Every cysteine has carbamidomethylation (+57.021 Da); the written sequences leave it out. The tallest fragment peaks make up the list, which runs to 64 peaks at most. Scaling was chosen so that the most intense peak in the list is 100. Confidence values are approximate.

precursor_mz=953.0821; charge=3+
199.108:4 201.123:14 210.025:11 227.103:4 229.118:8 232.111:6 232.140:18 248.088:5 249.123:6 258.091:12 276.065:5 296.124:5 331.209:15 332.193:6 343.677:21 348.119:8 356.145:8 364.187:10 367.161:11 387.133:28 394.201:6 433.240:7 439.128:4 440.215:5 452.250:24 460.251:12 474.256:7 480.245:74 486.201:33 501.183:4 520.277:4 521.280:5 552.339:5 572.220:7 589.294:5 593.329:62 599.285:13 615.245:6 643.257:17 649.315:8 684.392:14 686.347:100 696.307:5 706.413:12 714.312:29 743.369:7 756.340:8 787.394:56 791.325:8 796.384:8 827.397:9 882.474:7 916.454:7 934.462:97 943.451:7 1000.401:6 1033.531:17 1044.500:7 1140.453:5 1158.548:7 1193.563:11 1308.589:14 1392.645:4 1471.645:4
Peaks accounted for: 199.108 is internal TP | 201.123 is a2 | 227.103 is internal PE | 229.118 is b2 | 232.140 is y2 | 249.123 is internal FT | 258.091 is internal PC | 276.065 is internal DC | 331.209 is y3 | 343.677 is y6 2+ | 356.145 is internal PEE | 387.133 is internal PCE | 394.201 is y7 2+ | 439.128 is internal YDC | 460.251 is y4 | 486.201 is b4 | 589.294 is y5 | 599.285 is internal PCEVL | 615.245 is b5 | 686.347 is y6 | 696.307 is b6-H2O | 714.312 is b6 | 787.394 is y7 | 827.397 is b7 | 916.454 is y8-H2O | 934.462 is y8 | 1033.531 is y9 | 1193.563 is y10 | 1308.589 is y11 | 1471.645 is y12
Leading candidate: EVPCEVLDNGDGTYDCVFTPEEVGR (prob. 99%)
Chemical formula: C120H181N31O46S2 | Calculated monoisotopic mass: 2856.2218 Da | Matched intensity: 60% | Backbone bonds with an ion: 16 of 24 | Protein: Calponin-homology (CH) domain-containing protein (PLOB_00019241, A0ABN8RDG1) | Measured neutral mass: 2856.224 Da

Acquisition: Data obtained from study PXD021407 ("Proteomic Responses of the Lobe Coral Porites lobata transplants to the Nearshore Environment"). Sampled organism(s): Porites lobata. Sample details: material: coral fragment; extract: host S9 post-mitochondrial protein fraction, tryptic digest. Proteolysis: trypsin. Instrument: Q Exactive; fragmentation: HCD.